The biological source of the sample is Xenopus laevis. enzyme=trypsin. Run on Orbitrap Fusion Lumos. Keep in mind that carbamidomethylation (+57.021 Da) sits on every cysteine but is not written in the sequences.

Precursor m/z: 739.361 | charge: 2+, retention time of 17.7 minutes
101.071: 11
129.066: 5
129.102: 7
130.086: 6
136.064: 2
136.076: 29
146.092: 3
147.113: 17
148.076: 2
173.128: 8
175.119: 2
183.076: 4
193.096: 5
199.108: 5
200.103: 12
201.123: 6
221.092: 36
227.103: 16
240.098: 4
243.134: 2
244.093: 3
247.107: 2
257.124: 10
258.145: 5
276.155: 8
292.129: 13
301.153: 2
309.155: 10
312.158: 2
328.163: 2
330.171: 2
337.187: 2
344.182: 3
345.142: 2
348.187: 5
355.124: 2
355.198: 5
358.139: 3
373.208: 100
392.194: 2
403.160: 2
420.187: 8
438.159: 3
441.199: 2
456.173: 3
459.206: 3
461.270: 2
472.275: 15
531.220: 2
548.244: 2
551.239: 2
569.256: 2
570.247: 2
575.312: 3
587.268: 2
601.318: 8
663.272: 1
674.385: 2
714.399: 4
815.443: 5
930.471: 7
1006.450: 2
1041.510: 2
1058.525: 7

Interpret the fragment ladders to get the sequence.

The precursor appears at m/z 739.361 with charge 2+; its neutral mass is 1476.707 Da.

y ladder as read from the C-terminus, with water plus a proton (19.018) as the base:
y1 147.113: +128.095 = K
y2 276.155: +129.042 = E
y3 373.208: +97.053 = P
y4 472.275: +99.067 = V
y5 601.318: +129.043 = E
y6 714.399: +113.081 = L/I
y7 815.443: +101.044 = T
y8 930.471: +115.028 = D
y9 1058.525: +128.054 = Q
Subtracting the last y ion from MH+: 419.19 = a gap, not read here

Reading the b ions from the N-terminus, with a proton (1.007) as the start:
b2 221.092: +220.085 = a gap (could be G + Y, in either order)
b3 292.129: +71.037 = A
b4 420.187: +128.058 = Q
b5 548.244: +128.057 = Q
b6 663.272: +115.028 = D
b(n) 1006.450: +343.178 = a gap, not read here

So far the sequence reads [220.085 Da]AQQDTLEVPEK, with masses in place of the unread parts. L stands for leucine or isoleucine, which have the same mass.

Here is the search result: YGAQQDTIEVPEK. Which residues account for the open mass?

220.085: YG, 220.085 by calculation
Whole peptide: calculated 1476.710 Da, measured 1476.707.

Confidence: 99%
Peaks accounted for:
mz,ion
373.208,y3
221.092,b2
136.076,immonium Y
147.113,y1
227.103,internal PE
472.275,y4
292.129,b3
200.103,internal AQ
101.071,immonium Q
257.124,internal QQ
420.187,b4
276.155,y2
601.318,y5
129.102,y1-H2O
1058.525,y9
930.471,y8
130.086,y1-NH3
193.096,a2
355.198,y3-H2O
129.066,internal GA
199.108,internal PE-CO
815.443,y7
258.145,y2-H2O
714.399,y6
459.206,internal DTIE
344.182,internal TIE
244.093,internal QD
403.160,b4-NH3
392.194,a4
328.163,internal AQQ
548.244,b5
1041.510,y9-NH3
243.134,internal IE
1006.450,b9
345.142,internal QDT
531.220,b5-NH3
663.272,b6